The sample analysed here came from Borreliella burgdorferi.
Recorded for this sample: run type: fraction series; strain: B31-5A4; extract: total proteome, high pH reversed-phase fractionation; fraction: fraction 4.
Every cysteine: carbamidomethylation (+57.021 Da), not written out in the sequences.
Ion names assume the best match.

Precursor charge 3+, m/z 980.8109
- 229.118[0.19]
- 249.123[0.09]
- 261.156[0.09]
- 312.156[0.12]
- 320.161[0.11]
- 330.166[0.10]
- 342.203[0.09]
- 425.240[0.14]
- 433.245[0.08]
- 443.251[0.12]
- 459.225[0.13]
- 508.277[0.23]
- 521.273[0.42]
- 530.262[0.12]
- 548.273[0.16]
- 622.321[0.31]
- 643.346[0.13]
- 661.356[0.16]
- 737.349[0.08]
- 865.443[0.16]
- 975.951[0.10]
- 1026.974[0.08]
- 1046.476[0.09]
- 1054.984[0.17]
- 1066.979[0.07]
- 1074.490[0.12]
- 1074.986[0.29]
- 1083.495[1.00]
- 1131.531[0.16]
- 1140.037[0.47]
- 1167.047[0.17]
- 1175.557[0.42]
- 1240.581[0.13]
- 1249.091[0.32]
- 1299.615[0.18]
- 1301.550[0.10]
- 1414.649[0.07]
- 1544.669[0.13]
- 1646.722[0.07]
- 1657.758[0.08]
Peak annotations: none
Call: none found
Measured neutral mass: 2939.411 Da